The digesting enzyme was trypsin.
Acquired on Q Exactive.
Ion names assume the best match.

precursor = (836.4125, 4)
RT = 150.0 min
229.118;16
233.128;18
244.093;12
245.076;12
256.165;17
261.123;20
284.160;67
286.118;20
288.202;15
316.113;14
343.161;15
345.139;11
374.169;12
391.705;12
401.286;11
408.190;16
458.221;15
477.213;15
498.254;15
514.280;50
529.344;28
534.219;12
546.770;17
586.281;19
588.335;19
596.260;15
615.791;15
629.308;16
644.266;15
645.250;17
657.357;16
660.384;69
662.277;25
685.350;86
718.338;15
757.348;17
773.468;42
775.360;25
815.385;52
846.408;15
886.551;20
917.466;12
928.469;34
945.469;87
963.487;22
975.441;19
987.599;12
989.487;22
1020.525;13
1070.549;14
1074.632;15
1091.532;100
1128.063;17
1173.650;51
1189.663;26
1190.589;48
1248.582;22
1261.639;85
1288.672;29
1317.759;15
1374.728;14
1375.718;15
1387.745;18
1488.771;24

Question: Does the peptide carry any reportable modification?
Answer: None.

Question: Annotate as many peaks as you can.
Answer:
y4: 514.280
y5 +D: 629.308
y6 +W: 815.385
y7 +I: 928.469
y8 +Y: 1091.532
y10 +AV: 1261.639
y11 +L: 1374.728
y12 +N: 1488.771
y17++: 989.487
b3 +NLD: 343.161
b5 +KD: 586.281
b6 +V: 685.350
b7++ +P: 391.705
b8 +Y: 945.469
b9++ +F: 546.770
b11-H2O: 1248.582
a6: 657.357
a8: 917.466
internal LD: 229.118
internal PY-CO: 233.128
internal EN: 244.093
internal PY: 261.123
internal TEN: 345.139
internal PYF: 408.190
internal DKDV: 458.221

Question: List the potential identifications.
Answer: NLDKDVPYFSSVASTTENLAVYIWDHMVK (prob. 99%)
Likely co-fragmented peptide: QAFDEAIAELDTLNEDSYKDSTLIMQLLR (4+, m/z 836.42): y2 288.202, y3 401.286, y4 529.344, y5 660.384, b6 662.277, y6 773.468, b7 775.360, y7 886.551, b9 975.441, y8 987.599, y9 1074.632, y10 1189.663, y11 1317.759